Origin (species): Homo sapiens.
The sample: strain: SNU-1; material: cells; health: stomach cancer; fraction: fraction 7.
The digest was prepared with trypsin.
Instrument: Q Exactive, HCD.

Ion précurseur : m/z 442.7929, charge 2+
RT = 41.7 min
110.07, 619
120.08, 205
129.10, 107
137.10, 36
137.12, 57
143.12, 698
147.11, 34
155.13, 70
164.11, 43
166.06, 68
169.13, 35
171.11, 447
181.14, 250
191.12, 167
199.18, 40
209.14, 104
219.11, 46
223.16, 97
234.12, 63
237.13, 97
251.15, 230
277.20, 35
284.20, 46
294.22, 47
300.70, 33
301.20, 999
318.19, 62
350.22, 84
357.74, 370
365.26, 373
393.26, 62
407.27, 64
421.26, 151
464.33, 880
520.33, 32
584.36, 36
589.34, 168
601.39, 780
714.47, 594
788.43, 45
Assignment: AVLHVALR(+6) [0.99]
Mods: a heavy SILAC label on R8
Elemental formula: C34[13C]6H71N13O9
Precursor error: +1.5 ppm
Intensity explained: 85%
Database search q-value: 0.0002
Source protein: Glucose-6-phosphate isomerase (GPI, P06744)
Position in protein: 97-104
Species: Homo sapiens
Measured neutral mass: 883.571 Da
Order not fixed by the main ion series: none
Matched peaks: {"181.14": "y1", "294.22": "y2", "365.26": "y3", "464.33": "y4", "601.39": "y5", "301.20": "y5++", "714.47": "y6", "357.74": "y6++", "407.27": "y7++", "171.11": "b2", "284.20": "b3", "421.26": "b4", "520.33": "b5", "164.11": "y1-NH3", "277.20": "y2-NH3", "584.36": "y5-NH3", "143.12": "a2", "393.26": "a4", "209.14": "int. HV-CO", "223.16": "int. LH-CO", "237.13": "int. HV", "251.15": "int. LH", "350.22": "int. VLH", "110.07": "imm H"}